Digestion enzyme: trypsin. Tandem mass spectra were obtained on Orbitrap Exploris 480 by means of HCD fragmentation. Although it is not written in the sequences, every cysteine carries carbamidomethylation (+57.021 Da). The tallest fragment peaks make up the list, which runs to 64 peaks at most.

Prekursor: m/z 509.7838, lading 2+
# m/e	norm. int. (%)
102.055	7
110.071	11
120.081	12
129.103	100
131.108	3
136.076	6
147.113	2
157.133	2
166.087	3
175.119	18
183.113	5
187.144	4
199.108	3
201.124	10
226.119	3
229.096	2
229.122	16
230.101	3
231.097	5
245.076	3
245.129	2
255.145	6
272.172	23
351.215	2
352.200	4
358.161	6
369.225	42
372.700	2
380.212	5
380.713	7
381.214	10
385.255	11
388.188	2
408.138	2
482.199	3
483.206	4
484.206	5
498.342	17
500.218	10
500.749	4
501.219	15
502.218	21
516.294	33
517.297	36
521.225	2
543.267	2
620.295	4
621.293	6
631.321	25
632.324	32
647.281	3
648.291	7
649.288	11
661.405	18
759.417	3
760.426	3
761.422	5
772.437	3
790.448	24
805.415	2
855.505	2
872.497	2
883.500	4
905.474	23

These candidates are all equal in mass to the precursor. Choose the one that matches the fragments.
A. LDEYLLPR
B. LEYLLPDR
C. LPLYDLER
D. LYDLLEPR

A. b and y ions that find a matching peak: 10 for A, 2 for B, 2 for C and 3 for D.

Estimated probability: 0.99
Ion assignments:
* 102.055 = E immonium
* 136.076 = Y immonium
* 175.119 = y(1)
* 201.124 = a(2)
* 229.122 = b(2)
* 255.145 = y(2)-NH3
* 272.172 = y(2)
* 358.161 = b(3)
* 385.255 = y(3)
* 408.138 = DEY internal
* 498.342 = y(4)
* 521.225 = b(4)
* 661.405 = y(5)
* 772.437 = y(6)-H2O
* 790.448 = y(6)
* 905.474 = y(7)